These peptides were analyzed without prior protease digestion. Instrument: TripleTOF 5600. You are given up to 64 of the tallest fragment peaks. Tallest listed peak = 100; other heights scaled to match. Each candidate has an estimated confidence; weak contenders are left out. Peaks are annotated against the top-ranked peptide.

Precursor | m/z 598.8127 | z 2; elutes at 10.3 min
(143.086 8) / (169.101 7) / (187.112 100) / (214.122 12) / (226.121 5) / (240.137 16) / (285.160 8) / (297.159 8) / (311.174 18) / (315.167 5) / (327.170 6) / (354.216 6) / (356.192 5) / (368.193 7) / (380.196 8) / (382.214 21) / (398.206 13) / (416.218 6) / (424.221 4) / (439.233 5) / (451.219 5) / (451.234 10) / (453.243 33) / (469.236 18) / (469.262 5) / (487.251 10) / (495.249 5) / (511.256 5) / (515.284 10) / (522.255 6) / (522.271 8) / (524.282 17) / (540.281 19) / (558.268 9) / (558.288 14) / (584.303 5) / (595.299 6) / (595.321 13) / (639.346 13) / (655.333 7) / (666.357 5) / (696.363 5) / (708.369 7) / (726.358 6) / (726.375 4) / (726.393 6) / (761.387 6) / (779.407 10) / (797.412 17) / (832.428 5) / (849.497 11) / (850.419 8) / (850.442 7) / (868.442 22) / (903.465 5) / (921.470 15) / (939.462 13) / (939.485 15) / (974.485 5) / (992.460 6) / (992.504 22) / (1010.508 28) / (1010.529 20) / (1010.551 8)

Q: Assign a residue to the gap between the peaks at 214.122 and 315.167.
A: The peaks are 101.045 apart, matching threonine (T) with residue mass 101.048.

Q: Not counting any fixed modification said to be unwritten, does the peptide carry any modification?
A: None.

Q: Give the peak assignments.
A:
- y2, 187.11
- y8, 639.35
- b2, 143.09
- b3, 214.12
- b4, 315.17
- b5, 416.22
- b6, 487.25
- b7, 558.29
- b8, 655.33
- b9, 726.38
- b10, 797.41
- b11, 868.44
- b12, 939.49
- b13, 1010.53
- y2-H2O, 169.10
- y3-H2O, 240.14
- y4-H2O, 311.17
- b4-H2O, 297.16
- b5-H2O, 398.21
- b6-H2O, 469.24
- b7-H2O, 540.28
- b9-H2O, 708.37
- b10-H2O, 779.41
- b11-H2O, 850.44
- b12-H2O, 921.47
- b13-H2O, 992.50
- int AAAA, 285.16
- int PAAAA, 382.21
- int PAAAAA, 453.24

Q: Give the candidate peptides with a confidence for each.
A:
1. AAATTAAPAAAAAPA, 0.99

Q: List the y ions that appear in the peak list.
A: y2 and y8.

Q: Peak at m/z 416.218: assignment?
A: Peak m/z 416.218 -> b5: the first 5 residues (AAATT), charge 1+.